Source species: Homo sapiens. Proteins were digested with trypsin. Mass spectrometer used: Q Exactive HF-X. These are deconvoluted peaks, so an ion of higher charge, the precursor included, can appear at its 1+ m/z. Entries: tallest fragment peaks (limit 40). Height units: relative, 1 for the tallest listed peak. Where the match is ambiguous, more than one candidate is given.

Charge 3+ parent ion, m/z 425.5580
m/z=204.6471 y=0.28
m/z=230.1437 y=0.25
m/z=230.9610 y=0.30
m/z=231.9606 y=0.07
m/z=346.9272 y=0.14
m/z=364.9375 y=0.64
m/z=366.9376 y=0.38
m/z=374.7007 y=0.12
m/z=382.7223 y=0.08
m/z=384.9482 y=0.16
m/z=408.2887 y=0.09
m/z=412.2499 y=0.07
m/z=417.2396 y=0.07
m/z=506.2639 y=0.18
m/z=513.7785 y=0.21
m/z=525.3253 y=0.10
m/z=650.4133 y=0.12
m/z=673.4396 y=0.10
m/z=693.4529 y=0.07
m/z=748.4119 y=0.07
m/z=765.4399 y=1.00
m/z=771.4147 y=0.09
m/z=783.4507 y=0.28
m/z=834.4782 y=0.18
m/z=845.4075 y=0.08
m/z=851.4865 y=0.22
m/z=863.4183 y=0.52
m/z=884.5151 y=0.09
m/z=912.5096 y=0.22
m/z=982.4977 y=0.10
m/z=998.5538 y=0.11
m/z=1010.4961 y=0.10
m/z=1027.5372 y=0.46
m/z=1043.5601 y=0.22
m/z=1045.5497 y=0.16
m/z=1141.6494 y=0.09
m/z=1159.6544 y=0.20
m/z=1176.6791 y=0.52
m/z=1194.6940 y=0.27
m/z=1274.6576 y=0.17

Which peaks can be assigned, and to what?
204.6471 = b3-H3PO4++ | 374.7007 = b5++ | 408.2887 = b3-H3PO4+ | 412.2499 = y3+ | 506.2639 = b3+ | 513.7785 = b8-H3PO4++ | 650.4133 = b5-H3PO4+ | 765.4399 = b6-H3PO4+ | 845.4075 = b6-H2O+ | 863.4183 = b6+ | 912.5096 = b7-H3PO4+ | 982.4977 = a7+ | 1010.4961 = b7+ | 1274.6576 = p+

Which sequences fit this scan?
R(+6)R(+6)T(ph)IEDFNK(+4) 0.99

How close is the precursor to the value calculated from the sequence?
That is an error of +0.1 ppm, since the calculated m/z is 425.5580.

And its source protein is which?
PHD finger protein 23 (PHF23, Q9BUL5), residues 28 to 36.